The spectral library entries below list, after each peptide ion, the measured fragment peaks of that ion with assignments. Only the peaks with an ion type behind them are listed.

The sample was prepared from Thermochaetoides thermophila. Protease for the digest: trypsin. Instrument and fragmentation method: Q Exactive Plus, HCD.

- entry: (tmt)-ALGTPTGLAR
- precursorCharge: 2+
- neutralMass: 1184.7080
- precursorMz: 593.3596
               m/e  RelativeIntensity                Ion
========================================================
         1011.6020                 26                 b9
          940.5666                 36                 b8
          885.5151                 65                 y9
          827.4819                 74                 b7
          809.4669                  6             b7-H2O
          772.4307                 65                 y8
          770.4611                 17                 b6
          715.4099                 11                 y7
          614.3607                 44                 y6
          597.3329                 15             y6-NH3
          584.3561                 42       parent-H2O++
          572.3597                100                 b4
          554.3490                  7             b4-H2O
          544.3649                 18                 a4
          471.3126                 23                 b3
          416.2612                  7                 y4
          414.2904                 42                 b2
          399.2333                  8             y4-NH3
          386.2955                 13                 a2
          342.2126                  6             y3-NH3
          301.2066                 74                 b1
          273.2118                 30                 a1
          246.1556                  5                 y2
          230.1698                 77        cleaved tag
          229.1291                 30             y2-NH3
          175.1187                 84                 y1
          158.0921                 14             y1-NH3
          112.0868                  6         imm. R-NH3
Certainty: 0.99

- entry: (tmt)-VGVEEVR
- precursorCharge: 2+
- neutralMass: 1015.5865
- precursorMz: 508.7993
               m/e  RelativeIntensity                Ion
========================================================
          743.4123                100                 b5
          715.4186                 21                 a5
          688.3609                 29                 y6
          614.3694                 38                 b4
          485.3267                 15                 b3
          329.2374                 16                 b1
          301.2426                  9                 a1
          274.1865                 71                 y2
          230.1695                 52        cleaved tag
          175.1185                 59                 y1
          158.0918                 12             y1-NH3
Certainty: 0.95

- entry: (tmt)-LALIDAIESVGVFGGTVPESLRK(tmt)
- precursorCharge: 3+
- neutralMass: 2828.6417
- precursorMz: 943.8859
               m/e  RelativeIntensity                Ion
========================================================
         1575.8970                 43                y13
         1419.8057                 50                y11
         1311.7712                 26                b11
         1272.7397                 72                y10
         1244.1982                 18              y22++
         1236.7316                 17            b10-H2O
         1155.6685                 26                 b9
         1137.6735                 17             b9-H2O
         1095.5969                 32              y19++
         1068.6442                 34                 b8
         1057.6575                 22                 y7
         1038.0808                 39              y18++
          958.5851                 62                 y6
          946.0259                 30              y16++
          939.6032                 40                 b7
          937.8793                 23      parent-H2O+++
          826.5226                100                 b6
          788.4578                 18              y13++
          755.4847                 68                 b5
          710.4116                 34              y11++
          640.4515                 25                 b4
          527.3756                 40                 b3
          414.2887                 27                 b2
          376.2747                 38                 y1
          343.2534                 42                 b1
          230.1693                 47        cleaved tag
          120.0800                 26             imm. F
Certainty: 0.99

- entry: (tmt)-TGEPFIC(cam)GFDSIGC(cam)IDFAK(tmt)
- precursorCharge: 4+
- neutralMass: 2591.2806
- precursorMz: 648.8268
               m/e  RelativeIntensity                Ion
========================================================
         1422.6519                  4            b11-H2O
         1353.6332                  2                b10
         1152.6296                  3                 y8
         1091.5376                 11                 b8
         1039.5424                 26                 y7
         1034.5166                 10                 b7
          982.5220                  6                 y6
          874.4857                 49                 b6
          846.4912                 12                 a6
          822.4920                 14                 y5
          761.4017                100                 b5
          743.3882                  2             b5-H2O
          733.4072                 21                 a5
          709.4070                 59                 y4
          691.3969                  4             y4-H2O
          614.3336                 17                 b4
          594.3801                 46                 y3
          517.2806                 59                 b3
          489.2848                  4                 a3
          480.1537                 11 internal C(cam)GFD
          447.3117                 62                 y2
          446.1702                  4 internal GC(cam)ID
          407.1549                  3      internal GFDS
          389.1465                  8  internal C(cam)ID
          388.2386                  3                 b2
          376.2746                 48                 y1
          365.1268                  5  internal C(cam)GF
          331.1424                  4  internal IC(cam)G
          320.1232                  3       internal GFD
          274.1212                  3   internal IC(cam)
          263.1018                  3        internal FD
          246.1263                  4 internal IC(cam)-CO
          235.1070                  8     internal FD-CO
          230.1697                  9        cleaved tag
          229.1175                  2        internal ID
          218.0588                 13   internal C(cam)G
          205.0968                  3        internal GF
          203.0659                  2        internal DS
          201.1231                  3        internal SI
          190.0641                  2 internal C(cam)G-CO
          177.1018                  4     internal GF-CO
          173.1281                  3     internal SI-CO
          133.0427                 19        imm. C(cam)
          120.0805                 36             imm. F
Certainty: 0.99